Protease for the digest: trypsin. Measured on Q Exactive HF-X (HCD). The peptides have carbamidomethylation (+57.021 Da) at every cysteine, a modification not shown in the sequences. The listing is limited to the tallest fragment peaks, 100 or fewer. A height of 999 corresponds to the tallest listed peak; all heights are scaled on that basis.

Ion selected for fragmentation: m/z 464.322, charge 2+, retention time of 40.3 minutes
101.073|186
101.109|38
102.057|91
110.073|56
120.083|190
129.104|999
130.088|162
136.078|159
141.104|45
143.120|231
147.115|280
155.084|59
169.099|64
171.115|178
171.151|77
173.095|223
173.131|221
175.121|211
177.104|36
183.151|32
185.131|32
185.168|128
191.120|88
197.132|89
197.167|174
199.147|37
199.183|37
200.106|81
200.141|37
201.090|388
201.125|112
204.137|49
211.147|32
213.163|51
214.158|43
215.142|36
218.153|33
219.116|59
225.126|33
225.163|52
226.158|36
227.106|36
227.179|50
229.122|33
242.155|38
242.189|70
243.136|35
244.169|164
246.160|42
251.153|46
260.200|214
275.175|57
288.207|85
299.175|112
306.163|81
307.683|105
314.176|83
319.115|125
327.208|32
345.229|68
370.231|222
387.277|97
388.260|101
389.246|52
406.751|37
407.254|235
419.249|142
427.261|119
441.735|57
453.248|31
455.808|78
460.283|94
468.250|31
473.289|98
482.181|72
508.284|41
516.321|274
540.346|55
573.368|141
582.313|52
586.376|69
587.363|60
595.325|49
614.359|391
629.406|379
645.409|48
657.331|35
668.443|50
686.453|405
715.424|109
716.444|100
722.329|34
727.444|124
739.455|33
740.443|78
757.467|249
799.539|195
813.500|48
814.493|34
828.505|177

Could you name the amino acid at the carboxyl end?
It is lysine (K).

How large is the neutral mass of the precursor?
Applying (m/z − 1.00728) × 2 yields 926.629 Da.

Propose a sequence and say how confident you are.
KIILAELK
How sure: very high, 99%

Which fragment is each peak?
y1-H2O 129.104
y6 686.453
y1 147.115
y2 260.200
y7 799.539
y1-NH3 130.088
y5 573.368
y4 460.283
immonium E 102.057
precursor-NH3++ 455.808
b2 242.189
b2-NH3 225.163
y3 389.246
b6 668.443
a1 101.109
Likely interfering peptide: AELPELGAK [z=2] - b2 201.090, y2 218.153, y3 275.175, b3 314.176, y4 388.260, y6 614.359, y7 727.444